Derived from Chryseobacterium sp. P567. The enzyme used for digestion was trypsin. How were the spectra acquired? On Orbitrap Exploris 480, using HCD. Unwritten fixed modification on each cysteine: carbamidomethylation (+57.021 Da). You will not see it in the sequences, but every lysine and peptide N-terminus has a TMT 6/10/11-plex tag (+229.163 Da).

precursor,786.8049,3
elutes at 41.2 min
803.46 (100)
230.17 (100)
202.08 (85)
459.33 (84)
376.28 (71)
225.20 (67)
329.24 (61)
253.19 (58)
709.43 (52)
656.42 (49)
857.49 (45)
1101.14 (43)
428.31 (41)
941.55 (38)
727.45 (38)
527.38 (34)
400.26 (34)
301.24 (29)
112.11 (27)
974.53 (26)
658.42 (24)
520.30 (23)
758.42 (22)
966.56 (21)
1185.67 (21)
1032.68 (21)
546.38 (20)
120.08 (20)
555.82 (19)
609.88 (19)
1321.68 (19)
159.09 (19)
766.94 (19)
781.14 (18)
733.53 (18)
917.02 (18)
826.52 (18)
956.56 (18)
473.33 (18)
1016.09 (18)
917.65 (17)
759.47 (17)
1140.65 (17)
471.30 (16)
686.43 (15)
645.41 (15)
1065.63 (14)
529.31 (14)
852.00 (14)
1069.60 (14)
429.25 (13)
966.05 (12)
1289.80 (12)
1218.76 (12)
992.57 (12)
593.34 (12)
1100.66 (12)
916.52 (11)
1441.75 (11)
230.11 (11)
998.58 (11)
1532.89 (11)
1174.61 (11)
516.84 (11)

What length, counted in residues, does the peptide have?
The peptide has 16 residues.

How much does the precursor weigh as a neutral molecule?
Neutral mass: 2357.393 Da; formula: (m/z − 1.00728) × 3.

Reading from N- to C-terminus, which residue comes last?
Lysine (K).

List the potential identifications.
VVVEAVN(+0.98)GAAWDALKK (0.99)

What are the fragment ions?
y1 = 376.28; y2 = 733.53; y4 = 917.65; y4^2 = 459.33; y5 = 1032.68; y5^2 = 516.84; y6 = 1218.76; y6^2 = 609.88; y7 = 1289.80; y7^2 = 645.41; y9^2 = 709.43; y10 = 1532.89; y10^2 = 766.94; y12^2 = 852.00; y13^2 = 916.52; y14^2 = 966.05; b1 = 329.24; b2 = 428.31; b3 = 527.38; b4 = 656.42; b5 = 727.45; b6 = 826.52; b7 = 941.55; b8 = 998.58; b9 = 1069.60; b10 = 1140.65; b12 = 1441.75; y10-17^2 = 758.42; a1 = 301.24; p-17^3 = 781.14; immonium W = 159.09; cleaved tag = 230.17; y13^2 M+1 = 917.02; y14^2 M+1 = 966.56